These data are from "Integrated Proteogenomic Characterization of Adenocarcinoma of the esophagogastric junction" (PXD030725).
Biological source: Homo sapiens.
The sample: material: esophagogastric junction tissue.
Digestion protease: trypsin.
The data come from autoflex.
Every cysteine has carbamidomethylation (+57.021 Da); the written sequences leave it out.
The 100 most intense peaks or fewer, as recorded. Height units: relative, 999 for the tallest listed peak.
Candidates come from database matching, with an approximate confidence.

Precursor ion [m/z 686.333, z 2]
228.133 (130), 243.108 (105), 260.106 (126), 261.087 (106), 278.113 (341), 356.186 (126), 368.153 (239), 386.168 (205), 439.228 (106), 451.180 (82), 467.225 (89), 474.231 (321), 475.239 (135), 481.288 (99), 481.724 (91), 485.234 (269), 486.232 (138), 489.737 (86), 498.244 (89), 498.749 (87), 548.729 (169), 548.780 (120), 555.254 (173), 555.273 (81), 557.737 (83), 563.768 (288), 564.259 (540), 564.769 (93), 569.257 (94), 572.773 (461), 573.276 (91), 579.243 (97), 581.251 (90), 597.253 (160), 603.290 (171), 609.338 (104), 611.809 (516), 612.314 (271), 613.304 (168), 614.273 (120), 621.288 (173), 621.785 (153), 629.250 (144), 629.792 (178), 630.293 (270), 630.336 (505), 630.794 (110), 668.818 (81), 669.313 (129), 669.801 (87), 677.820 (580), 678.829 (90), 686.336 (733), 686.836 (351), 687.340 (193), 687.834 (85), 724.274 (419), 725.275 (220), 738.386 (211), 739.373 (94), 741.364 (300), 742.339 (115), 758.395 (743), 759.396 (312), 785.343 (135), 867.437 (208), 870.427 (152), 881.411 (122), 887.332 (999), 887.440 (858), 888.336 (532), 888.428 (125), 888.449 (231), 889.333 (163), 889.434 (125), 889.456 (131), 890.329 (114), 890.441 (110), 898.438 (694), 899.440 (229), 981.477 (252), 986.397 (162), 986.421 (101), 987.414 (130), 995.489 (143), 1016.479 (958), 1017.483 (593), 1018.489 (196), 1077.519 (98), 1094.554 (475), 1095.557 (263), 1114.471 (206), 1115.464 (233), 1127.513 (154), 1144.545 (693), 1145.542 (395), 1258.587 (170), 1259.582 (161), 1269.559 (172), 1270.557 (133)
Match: INQEEQRPVQM
Reliability: 0.99
PTMs: none
Chemical formula: C56H94N18O20S
Theoretical neutral mass: 1370.6612 Da
Intensity explained: 69%
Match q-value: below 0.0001
Protein: Serpin B9 (SERPINB9, P50453)
Protein positions: 187-197
Species: Homo sapiens
Observed mass: 1370.651 Da
Cleavage: one end was not made by the enzyme
Residues the ladder does not order: none
What each peak is: 228.13 -> b2 | 243.11 -> internal NQ | 260.11 -> y2-18 | 261.09 -> y2-17 | 278.11 -> y2 | 356.19 -> b3 | 467.23 -> b4-18 | 474.23 -> y4 | 475.24 -> y4 isotope | 481.29 -> internal QRPV | 485.23 -> b4 | 489.74 -> b8-17^2+ | 498.24 -> b8^2+ | 498.75 -> b8^2+ isotope | 563.77 -> y9-18^2+ | 564.26 -> y9-17^2+ | 572.77 -> y9^2+ | 573.28 -> y9^2+ isotope | 597.25 -> b5-17 | 603.29 -> b10-17^2+ | 611.81 -> b10^2+ | 612.31 -> b10^2+ isotope | 613.30 -> y5-17 | 614.27 -> b5 | 621.29 -> y10-17^2+ | 621.79 -> y10-17^2+ isotope | 629.79 -> y10^2+ | 630.29 -> y10^2+ isotope | 630.34 -> y5 | 630.79 -> y10^2+ 2nd isotope | 677.82 -> precursor-17^2+ | 686.34 -> precursor^2+ | 686.84 -> precursor^2+ isotope | 687.34 -> precursor^2+ 2nd isotope | 741.36 -> y6-17 | 742.34 -> b6 | 758.40 -> y6 | 759.40 -> y6 isotope | 870.43 -> y7-17 | 881.41 -> b7-17 | 887.44 -> y7 | 888.45 -> y7 isotope | 889.46 -> y7 2nd isotope | 898.44 -> b7 | 899.44 -> b7 isotope | 995.49 -> b8 | 1016.48 -> y8 | 1017.48 -> y8 isotope | 1018.49 -> y8 2nd isotope | 1077.52 -> b9-17 | 1094.55 -> b9 | 1095.56 -> b9 isotope | 1127.51 -> y9-17 | 1144.55 -> y9 | 1145.54 -> y9 isotope | 1258.59 -> y10 | 1259.58 -> y10 isotope